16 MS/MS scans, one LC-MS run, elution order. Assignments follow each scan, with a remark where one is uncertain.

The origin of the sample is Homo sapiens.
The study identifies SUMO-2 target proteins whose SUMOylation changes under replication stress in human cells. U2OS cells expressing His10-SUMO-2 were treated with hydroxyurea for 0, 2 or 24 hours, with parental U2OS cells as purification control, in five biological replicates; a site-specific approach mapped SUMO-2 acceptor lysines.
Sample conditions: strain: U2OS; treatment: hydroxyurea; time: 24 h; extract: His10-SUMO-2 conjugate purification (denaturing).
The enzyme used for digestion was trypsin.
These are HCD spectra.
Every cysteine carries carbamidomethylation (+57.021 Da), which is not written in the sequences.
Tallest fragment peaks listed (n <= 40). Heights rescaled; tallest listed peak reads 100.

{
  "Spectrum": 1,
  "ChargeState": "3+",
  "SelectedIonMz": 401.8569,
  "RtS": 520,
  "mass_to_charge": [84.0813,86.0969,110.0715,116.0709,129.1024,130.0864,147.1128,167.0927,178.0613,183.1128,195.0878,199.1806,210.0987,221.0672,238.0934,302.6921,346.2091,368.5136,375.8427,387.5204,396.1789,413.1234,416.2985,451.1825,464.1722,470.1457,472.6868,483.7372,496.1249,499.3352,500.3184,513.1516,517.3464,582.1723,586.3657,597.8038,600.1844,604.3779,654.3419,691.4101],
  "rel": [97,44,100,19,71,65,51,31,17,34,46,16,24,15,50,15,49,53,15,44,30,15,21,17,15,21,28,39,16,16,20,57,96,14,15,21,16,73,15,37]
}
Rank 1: [+43.0058]-GHCDSSTRIK
Confidence: 99%
Mass error: +2.2 ppm
Backbone bonds with an ion: 8 of 9
Assignments:
110.0715: imm H
84.0813: imm K-NH3
517.3464: y_4
604.3779: y_5
129.1024: y_1-H2O
130.0864: y_1-NH3
513.1516: b_4
368.5136: y_9³⁺
147.1128: y_1
238.0934: b_2
346.2091: y_6²⁺
86.0969: imm L/I
483.7372: y_8²⁺
691.4101: y_6
396.1789: precursor-NH3³⁺
472.6868: b_8²⁺
210.0987: a_2
416.2985: y_3
500.3184: y_4-NH3
600.1844: b_5
499.3352: y_4-H2O
586.3657: y_5-H2O
413.1234: int HCD
302.6921: y_5²⁺
464.1722: b_8-NH3²⁺
582.1723: b_5-H2O

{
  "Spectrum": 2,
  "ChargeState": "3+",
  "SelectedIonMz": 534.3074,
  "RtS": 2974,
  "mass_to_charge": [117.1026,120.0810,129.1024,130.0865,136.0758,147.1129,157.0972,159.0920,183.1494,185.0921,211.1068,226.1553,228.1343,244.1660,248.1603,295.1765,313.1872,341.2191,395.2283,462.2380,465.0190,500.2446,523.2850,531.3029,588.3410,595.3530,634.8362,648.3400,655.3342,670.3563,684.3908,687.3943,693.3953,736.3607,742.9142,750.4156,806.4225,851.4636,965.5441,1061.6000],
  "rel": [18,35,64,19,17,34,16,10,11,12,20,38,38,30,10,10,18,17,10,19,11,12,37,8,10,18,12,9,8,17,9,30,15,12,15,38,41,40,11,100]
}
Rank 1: VQSPKPITGGLGAFTK
Confidence: 99%
Mass error: +1.2 ppm
Backbone bonds with an ion: 11 of 15
Assignments:
1061.6000: y_11
129.1024: y_1-H2O
851.4636: y_9
228.1343: b_2
750.4156: y_8
226.1553: int PK
523.2850: y_5
120.0810: imm F
147.1129: y_1
687.3943: y_14²⁺
211.1068: b_2-NH3
130.0865: y_1-NH3
313.1872: int SPK
595.3530: y_12²⁺
157.0972: int SP-CO
742.9142: y_15-NH3²⁺
693.3953: y_7
185.0921: int SP
965.5441: b_10
395.2283: y_3
248.1603: y_2
295.1765: int SPK-H2O
531.3029: y_11²⁺

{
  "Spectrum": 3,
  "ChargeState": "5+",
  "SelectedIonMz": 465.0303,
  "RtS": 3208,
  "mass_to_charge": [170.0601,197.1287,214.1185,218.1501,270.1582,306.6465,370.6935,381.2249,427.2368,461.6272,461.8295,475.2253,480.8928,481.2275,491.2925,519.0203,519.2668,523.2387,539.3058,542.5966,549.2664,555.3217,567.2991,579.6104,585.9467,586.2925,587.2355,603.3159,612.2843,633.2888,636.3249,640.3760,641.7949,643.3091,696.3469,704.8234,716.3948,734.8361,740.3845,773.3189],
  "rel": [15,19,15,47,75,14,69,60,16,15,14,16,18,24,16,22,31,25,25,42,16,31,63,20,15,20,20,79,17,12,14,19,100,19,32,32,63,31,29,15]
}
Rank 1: [-17.0265]-QLRWEAERDDWLHNRDAK
Confidence: 90%
Mass error: +2.3 ppm
Backbone bonds with an ion: 8 of 17
Assignments:
641.7949: b_10²⁺
603.3159: y_5
370.6935: y_6²⁺
567.2991: b_4
381.2249: b_3
218.1501: y_2
542.5966: y_13³⁺
696.3469: b_5
734.8361: b_11²⁺
740.3845: y_6
539.3058: a_4
523.2387: int HNRD
586.2925: y_5-NH3
197.1287: a_2
427.2368: y_7²⁺
461.6272: precursor-NH3⁵⁺
461.8295: precursor-NH3⁵⁺ iso1
633.2888: b_10-NH3²⁺

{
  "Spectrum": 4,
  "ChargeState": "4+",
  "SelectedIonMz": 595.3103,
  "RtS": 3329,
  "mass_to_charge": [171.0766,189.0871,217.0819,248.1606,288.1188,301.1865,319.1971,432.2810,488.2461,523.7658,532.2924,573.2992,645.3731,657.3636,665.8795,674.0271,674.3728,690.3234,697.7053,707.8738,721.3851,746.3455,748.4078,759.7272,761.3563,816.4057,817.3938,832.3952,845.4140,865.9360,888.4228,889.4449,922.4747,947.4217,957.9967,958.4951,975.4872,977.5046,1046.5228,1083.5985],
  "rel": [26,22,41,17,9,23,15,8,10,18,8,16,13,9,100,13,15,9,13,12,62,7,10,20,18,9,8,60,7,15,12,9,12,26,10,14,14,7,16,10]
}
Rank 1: TDAASRPYADVRVIDCGVLATK
Confidence: 90%
Mass error: +2.6 ppm
Backbone bonds with an ion: 9 of 21
Assignments:
665.8795: y_12²⁺
721.3851: y_20³⁺
217.0819: b_2
301.1865: y_3-H2O
189.0871: a_2
759.7272: y_21³⁺
248.1606: y_2
319.1971: y_3
958.4951: y_9-H2O
674.0271: y_18³⁺
697.7053: y_19³⁺
748.4078: y_7
657.3636: y_12-NH3²⁺
288.1188: b_3
432.2810: y_4
845.4140: y_8-H2O

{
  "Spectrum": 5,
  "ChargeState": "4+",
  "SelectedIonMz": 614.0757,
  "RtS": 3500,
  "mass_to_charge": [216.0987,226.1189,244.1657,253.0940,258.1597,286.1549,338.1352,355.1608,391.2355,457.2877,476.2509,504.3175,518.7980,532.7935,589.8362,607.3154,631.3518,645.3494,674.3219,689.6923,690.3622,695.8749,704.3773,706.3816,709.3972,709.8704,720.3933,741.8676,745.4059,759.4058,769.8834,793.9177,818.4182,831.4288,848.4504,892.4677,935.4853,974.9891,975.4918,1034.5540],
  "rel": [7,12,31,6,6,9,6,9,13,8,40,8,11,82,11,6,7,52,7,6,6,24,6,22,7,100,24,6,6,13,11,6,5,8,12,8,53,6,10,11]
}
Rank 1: RHRVCLEIPQEVSQSELFPK at M+1
Confidence: 90%
Backbone bonds with an ion: 11 of 19
Assignments:
709.8704: b_11²⁺
532.7935: b_8²⁺
935.4853: y_8
645.3494: b_10²⁺
476.2509: b_7²⁺
244.1657: y_2
720.3933: y_6
391.2355: y_3
759.4058: b_12²⁺
848.4504: y_7
226.1189: int PQ
1034.5540: y_9
975.4918: b_16²⁺ iso1
355.1608: int PQE
504.3175: y_4
831.4288: y_7-NH3
216.0987: int SQ
974.9891: b_16²⁺
793.9177: b_13-H2O²⁺
607.3154: b_15³⁺

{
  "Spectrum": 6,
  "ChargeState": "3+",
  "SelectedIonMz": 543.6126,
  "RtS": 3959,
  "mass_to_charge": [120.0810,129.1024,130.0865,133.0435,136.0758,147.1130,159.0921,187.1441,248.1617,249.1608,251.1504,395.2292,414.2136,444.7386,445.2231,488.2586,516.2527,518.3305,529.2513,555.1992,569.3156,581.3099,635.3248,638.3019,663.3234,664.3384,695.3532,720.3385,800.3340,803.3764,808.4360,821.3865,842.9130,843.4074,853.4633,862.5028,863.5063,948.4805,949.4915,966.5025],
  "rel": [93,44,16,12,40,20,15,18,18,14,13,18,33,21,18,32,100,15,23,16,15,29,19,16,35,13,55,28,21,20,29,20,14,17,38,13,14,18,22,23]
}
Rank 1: NRSSAFGTLNWFTK
Confidence: 99%
Mass error: +3.2 ppm
Backbone bonds with an ion: 9 of 13
Assignments:
516.2527: b_5
120.0810: imm F
695.3532: y_5
129.1024: y_1-H2O
663.3234: b_6
414.2136: int LNW
488.2586: a_5
808.4360: y_6
581.3099: y_4
720.3385: b_7
966.5025: y_8
949.4915: y_8-NH3
147.1130: y_1
803.3764: b_8-H2O
821.3865: b_8
635.3248: a_6
395.2292: y_3
248.1617: y_2
130.0865: y_1-NH3
159.0921: imm W

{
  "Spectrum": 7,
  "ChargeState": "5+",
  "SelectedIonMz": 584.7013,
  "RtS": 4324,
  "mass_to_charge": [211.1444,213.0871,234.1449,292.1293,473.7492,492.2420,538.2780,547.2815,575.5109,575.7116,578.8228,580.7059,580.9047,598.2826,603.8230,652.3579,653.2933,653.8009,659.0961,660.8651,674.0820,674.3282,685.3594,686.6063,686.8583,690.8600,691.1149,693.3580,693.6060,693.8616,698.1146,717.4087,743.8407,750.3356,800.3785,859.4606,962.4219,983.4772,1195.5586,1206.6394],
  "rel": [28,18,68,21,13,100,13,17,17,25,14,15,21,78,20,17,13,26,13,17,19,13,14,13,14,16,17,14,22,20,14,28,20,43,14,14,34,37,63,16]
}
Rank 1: KVPLLHNFHSFLYQPDWRFMESK
Confidence: 60%
Assignments:
492.2420: y_7²⁺
598.2826: y_9²⁺
234.1449: y_2
1195.5586: y_9
983.4772: y_7
717.4087: b_12²⁺
211.1444: b_2-NH3
653.8009: y_10-NH3²⁺
292.1293: int YQ
743.8407: y_11²⁺
213.0871: int PD
660.8651: b_11²⁺
652.3579: b_11-NH3²⁺
800.3785: y_12²⁺
578.8228: b_10-NH3²⁺

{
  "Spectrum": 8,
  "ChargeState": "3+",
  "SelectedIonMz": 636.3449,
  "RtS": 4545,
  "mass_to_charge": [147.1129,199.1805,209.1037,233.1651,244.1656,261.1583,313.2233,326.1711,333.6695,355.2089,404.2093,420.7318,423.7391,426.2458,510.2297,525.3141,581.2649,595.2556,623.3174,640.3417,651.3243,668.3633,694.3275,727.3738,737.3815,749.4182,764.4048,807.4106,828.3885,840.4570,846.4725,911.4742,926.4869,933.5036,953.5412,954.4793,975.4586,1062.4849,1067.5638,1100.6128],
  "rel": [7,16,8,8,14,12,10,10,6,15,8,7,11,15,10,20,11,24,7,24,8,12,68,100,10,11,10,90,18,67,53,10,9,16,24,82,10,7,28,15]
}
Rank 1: [+43.0058]-ASQHQVLFLLSDVAHAK
Confidence: 99%
Mass error: +3.5 ppm
Backbone bonds with an ion: 11 of 16
Assignments:
727.3738: y_7
807.4106: b_7
954.4793: b_8
694.3275: b_6
840.4570: y_8
1067.5638: b_9
953.5412: y_9
595.2556: b_5
640.3417: y_6
525.3141: y_5
426.2458: y_4
355.2089: y_3
1100.6128: y_10
261.1583: int LF
926.4869: a_8
233.1651: int LF-CO
404.2093: b_7²⁺
209.1037: int AH
420.7318: y_8²⁺
623.3174: y_6-NH3
147.1129: y_1

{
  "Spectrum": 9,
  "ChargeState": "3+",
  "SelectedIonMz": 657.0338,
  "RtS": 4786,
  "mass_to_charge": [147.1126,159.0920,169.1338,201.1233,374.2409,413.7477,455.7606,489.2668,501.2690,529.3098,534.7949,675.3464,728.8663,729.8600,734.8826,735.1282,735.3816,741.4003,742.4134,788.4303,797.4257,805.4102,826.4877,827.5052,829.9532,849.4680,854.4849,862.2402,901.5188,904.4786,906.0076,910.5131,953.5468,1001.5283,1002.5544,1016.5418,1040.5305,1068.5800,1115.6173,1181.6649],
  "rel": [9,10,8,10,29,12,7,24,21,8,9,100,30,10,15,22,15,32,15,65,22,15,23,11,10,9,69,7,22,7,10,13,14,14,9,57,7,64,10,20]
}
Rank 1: SAIARQGGLVDLLWDGGLK
Confidence: 99%
Mass error: +0.2 ppm
Backbone bonds with an ion: 11 of 18
Assignments:
675.3464: y_6
854.4849: b_9
788.4303: y_7
1068.5800: b_11
1016.5418: y_9
741.4003: b_8
374.2409: y_4
489.2668: y_5
826.4877: a_9
901.5188: y_8
1181.6649: b_12
953.5468: b_10
159.0920: imm W
906.0076: y_17²⁺
1115.6173: y_10
147.1126: y_1
534.7949: b_11²⁺
849.4680: y_16²⁺

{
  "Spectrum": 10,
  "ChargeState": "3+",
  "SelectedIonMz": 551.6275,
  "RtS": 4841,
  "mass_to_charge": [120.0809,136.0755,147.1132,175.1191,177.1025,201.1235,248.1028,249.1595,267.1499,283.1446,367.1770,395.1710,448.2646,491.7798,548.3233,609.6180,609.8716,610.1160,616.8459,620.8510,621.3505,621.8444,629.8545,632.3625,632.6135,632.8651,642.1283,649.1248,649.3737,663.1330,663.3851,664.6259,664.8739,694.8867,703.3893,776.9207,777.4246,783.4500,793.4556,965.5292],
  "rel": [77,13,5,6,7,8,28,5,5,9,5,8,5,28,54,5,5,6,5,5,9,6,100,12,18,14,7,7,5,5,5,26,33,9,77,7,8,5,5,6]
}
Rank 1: [+43.0058]-GFFYLSSVLRHQR
Confidence: 99%
Mass error: +1.4 ppm
Backbone bonds with an ion: 7 of 12
Assignments:
629.8545: y_10²⁺
120.0809: imm F
703.3893: y_11²⁺
548.3233: y_9²⁺
491.7798: y_8²⁺
248.1028: b_2
136.0755: imm Y
395.1710: b_3
777.4246: y_12²⁺ iso1
201.1235: int LS
776.9207: y_12²⁺
965.5292: y_8-NH3
175.1191: y_1
620.8510: y_10-H2O²⁺
448.2646: y_7²⁺
367.1770: a_3

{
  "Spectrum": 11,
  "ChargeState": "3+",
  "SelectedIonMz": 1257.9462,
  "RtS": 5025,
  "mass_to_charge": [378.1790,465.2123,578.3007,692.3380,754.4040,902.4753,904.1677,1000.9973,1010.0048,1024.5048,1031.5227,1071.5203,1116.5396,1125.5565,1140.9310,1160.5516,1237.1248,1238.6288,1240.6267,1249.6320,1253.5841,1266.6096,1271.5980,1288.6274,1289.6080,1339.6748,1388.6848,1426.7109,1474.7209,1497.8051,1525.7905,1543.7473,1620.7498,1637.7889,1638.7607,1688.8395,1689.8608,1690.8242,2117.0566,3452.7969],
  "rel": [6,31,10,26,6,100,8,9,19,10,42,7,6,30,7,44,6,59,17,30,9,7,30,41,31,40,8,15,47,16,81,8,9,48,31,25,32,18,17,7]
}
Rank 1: Q[+0.9840]QGELLERSTITSVYQNSVYSVQEEPLNLSCAK
Confidence: 35%
Could also be: QQGELLERSTITSVYQN[+0.9840]SVYSVQEEPLNLSCAK, probability 25%; QQGELLERSTITSVYQ[+0.9840]NSVYSVQEEPLNLSCAK, probability 15%; QQGELLERSTITSVYQNSVYSVQEEPLNLSCAK at M+1, probability 10%
Assignments, assuming the first:
902.4753: y_8
1525.7905: b_14-H2O
1238.6288: b_11-H2O
1637.7889: y_14
1474.7209: y_13
1160.5516: y_10
1031.5227: y_9
1288.6274: y_11
1339.6748: b_12-H2O
1689.8608: b_15-NH3
465.2123: y_4
1125.5565: b_10-H2O
1271.5980: y_11-NH3
692.3380: y_6
1688.8395: b_15-H2O
1010.0048: b_18-NH3²⁺
2117.0566: b_19-H2O
1426.7109: b_13-H2O
1024.5048: b_9-H2O
578.3007: y_5
1620.7498: y_14-NH3
378.1790: y_3

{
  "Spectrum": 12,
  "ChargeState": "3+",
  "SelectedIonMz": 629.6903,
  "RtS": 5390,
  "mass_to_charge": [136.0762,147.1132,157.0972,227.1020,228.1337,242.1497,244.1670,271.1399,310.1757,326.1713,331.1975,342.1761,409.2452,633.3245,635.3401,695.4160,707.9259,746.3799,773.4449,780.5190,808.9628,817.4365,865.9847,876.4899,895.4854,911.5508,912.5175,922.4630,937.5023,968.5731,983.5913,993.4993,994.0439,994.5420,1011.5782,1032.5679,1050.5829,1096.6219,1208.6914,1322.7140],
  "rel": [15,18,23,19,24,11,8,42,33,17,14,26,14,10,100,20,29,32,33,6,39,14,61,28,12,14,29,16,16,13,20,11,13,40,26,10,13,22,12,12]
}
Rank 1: [+43.0058]-LNAMLRLGVLQPEVYK
Confidence: 99%
Mass error: +2.3 ppm
Backbone bonds with an ion: 11 of 15
Assignments:
635.3401: y_5
865.9847: y_15²⁺
271.1399: b_2
994.5420: b_9-NH3
808.9628: y_14²⁺
773.4449: y_13²⁺
310.1757: y_2
746.3799: y_6-NH3
707.9259: y_12²⁺
912.5175: b_8
876.4899: y_7
1011.5782: b_9
342.1761: b_3
157.0972: b_1
227.1020: int PE
147.1132: y_1
326.1713: int PEV
136.0762: imm Y
409.2452: y_3
895.4854: b_8-NH3
242.1497: int LQ
1032.5679: y_9

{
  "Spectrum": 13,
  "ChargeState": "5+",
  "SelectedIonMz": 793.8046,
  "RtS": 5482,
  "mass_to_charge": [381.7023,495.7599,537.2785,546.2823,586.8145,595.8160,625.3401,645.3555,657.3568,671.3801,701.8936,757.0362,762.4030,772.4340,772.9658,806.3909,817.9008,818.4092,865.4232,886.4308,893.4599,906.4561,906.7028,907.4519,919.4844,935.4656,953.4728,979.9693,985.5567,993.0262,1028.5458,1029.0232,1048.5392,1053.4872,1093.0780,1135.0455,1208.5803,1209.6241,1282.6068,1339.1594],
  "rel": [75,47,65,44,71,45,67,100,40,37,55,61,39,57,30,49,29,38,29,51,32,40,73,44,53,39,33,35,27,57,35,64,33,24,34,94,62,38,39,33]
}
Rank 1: [+43.0058]-GRTVPAHVETVVLFFPDVWHCLPTRSEWETLSR
Confidence: 90%
Mass error: +0.6 ppm
Backbone bonds with an ion: 11 of 32
Assignments:
645.3555: b_12²⁺
1135.0455: y_18²⁺
381.7023: b_7²⁺
586.8145: b_11-H2O²⁺
625.3401: b_6
537.2785: b_5-NH3
1208.5803: y_19²⁺
757.0362: y_18³⁺
701.8936: b_13²⁺
886.4308: y_14²⁺
495.7599: b_9²⁺
595.8160: b_11²⁺
546.2823: b_10²⁺
762.4030: b_7
818.4092: y_13²⁺ iso1
817.9008: y_13²⁺

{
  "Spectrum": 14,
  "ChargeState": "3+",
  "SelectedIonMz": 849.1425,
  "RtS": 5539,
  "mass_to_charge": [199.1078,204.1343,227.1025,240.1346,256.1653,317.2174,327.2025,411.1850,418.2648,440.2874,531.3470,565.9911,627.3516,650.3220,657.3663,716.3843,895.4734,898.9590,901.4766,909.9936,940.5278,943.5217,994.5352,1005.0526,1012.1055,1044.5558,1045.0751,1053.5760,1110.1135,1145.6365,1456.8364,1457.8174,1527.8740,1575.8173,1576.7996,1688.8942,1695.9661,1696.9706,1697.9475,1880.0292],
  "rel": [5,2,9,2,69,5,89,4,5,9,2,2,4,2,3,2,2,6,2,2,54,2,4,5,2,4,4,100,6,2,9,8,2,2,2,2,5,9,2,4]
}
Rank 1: [+43.0058]-VLALPEPSPAAPTLRSELELTLGK
Confidence: 90%
Mass error: -4.2 ppm
Backbone bonds with an ion: 13 of 23
Assignments:
1053.5760: y_20²⁺
327.2025: b_3
256.1653: b_2
940.5278: y_18²⁺
1456.8364: y_13
440.2874: b_4
227.1025: int PE
1696.9706: y_16 iso1
1110.1135: y_21²⁺
418.2648: y_4
317.2174: y_3
1695.9661: y_16
199.1078: int PT
1005.0526: y_19²⁺
1880.0292: y_18
411.1850: int PEPS
531.3470: y_5
943.5217: b_18²⁺
204.1343: y_2
240.1346: int PAA
1527.8740: y_14

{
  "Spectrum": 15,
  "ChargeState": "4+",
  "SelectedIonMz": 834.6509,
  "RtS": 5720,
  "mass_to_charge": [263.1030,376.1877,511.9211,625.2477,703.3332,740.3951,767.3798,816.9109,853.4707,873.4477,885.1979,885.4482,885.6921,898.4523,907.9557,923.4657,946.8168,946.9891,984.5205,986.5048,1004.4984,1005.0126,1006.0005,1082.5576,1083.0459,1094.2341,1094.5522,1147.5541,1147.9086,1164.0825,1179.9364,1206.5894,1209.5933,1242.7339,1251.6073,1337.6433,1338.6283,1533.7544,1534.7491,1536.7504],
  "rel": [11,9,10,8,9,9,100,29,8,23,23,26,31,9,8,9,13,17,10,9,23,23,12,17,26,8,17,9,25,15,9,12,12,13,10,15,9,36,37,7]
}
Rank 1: GSETYSPNTAYGVDFLVPVMGYICRICHK at M+1
Confidence: 90%
Backbone bonds with an ion: 11 of 28
Assignments:
767.3798: y_12²⁺
1534.7491: y_12 iso1
1533.7544: y_12
816.9109: y_13²⁺
873.4477: y_14²⁺
1004.4984: y_16²⁺
1082.5576: y_18²⁺
946.9891: y_15²⁺
1337.6433: y_10
1164.0825: y_19²⁺
1206.5894: y_9
263.1030: int DF
511.9211: y_12³⁺
986.5048: y_7
376.1877: int DFL
625.2477: b_6

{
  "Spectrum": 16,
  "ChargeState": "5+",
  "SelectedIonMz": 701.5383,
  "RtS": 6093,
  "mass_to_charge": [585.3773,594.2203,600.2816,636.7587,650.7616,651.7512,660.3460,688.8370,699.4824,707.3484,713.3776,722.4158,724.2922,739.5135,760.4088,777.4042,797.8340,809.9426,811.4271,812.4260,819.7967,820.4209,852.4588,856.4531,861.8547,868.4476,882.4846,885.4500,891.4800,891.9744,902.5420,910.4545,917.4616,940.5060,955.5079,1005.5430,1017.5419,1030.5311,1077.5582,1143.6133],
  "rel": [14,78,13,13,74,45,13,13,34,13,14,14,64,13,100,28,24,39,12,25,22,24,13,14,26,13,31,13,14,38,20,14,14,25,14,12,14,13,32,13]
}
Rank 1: [+43.0058]-SHQCRECGEIFFQYVSLIEHQVLHMGQK
Confidence: 90%
Mass error: +6.2 ppm
Backbone bonds with an ion: 12 of 27
Assignments:
760.4088: y_13²⁺
594.2203: b_9²⁺
650.7616: b_10²⁺
724.2922: b_11²⁺
809.9426: y_14²⁺
1077.5582: y_9
861.8547: b_13²⁺
940.5060: y_8
797.8340: b_12²⁺
955.5079: y_16²⁺
713.3776: y_6
891.4800: y_15²⁺
660.3460: y_11²⁺
600.2816: y_5